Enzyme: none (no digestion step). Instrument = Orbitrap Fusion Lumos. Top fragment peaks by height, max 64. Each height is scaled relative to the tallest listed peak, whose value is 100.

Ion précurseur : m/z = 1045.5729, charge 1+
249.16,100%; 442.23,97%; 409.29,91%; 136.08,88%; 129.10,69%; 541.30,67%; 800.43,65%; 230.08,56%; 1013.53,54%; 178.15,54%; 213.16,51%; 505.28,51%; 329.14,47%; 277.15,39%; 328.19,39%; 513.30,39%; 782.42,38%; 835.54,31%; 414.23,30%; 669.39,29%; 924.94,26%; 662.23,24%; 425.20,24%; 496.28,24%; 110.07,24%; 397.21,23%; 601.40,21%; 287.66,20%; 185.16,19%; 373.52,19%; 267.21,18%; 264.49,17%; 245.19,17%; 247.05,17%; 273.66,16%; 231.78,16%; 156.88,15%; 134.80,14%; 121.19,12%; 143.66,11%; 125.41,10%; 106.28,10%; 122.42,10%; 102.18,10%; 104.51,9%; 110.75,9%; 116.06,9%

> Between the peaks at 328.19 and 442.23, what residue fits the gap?
Subtraction gives 114.04, which matches the residue mass of asparagine (N) (114.04).

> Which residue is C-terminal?
Leucine or isoleucine [L/I].

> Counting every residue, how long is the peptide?
It contains 9 residues.

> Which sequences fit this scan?
VLDNVKMNL (confident)

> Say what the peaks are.
442.23 = b4+; 541.30 = b5+; 800.43 = b7+; 213.16 = b2+; 505.28 = y4+; 329.14 = internal-DNV; 328.19 = b3+; 513.30 = a5+; 782.42 = b7-H2O+; 414.23 = a4+; 669.39 = b6+; 425.20 = b4-NH3+; 185.16 = a2+